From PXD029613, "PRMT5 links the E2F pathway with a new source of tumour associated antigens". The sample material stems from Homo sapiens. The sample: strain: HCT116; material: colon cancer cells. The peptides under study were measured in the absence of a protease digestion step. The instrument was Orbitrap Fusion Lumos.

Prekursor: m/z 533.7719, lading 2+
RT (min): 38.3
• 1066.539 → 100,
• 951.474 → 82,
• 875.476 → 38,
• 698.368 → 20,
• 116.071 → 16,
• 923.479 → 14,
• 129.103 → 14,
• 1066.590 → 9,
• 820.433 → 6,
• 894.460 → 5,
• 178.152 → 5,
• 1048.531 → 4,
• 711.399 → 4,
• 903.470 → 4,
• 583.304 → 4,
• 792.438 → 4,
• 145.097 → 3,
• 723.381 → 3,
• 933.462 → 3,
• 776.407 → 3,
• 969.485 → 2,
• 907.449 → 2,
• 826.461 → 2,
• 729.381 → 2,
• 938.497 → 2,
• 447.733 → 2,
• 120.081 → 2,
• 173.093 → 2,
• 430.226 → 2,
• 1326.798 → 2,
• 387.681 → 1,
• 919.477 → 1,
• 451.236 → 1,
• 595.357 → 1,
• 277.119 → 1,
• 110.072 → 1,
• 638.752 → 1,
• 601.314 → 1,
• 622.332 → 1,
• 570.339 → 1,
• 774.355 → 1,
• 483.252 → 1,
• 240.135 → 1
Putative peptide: (pyro)-QEKPRTPMP (99%)
PTMs: cyclisation to pyroglutamate on the N-terminus | Error: +1.4 ppm | Bond coverage: 7 of 8 | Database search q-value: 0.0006 | From protein: Nuclear distribution protein nudE homolog 1 (NDE1, Q9NXR1) | Protein's organism: Homo sapiens | Order not shown by the fragments: Q1-E2
Peak identities:
- y1, 116.071
- y5-H2O, 583.304
- y5, 601.314
- b5, 622.332
- y6, 698.368
- b6, 723.381
- a7, 792.438
- b7, 820.433
- y7, 826.461
- a8, 923.479
- b8-H2O, 933.462
- b8, 951.474
- prec, 1066.539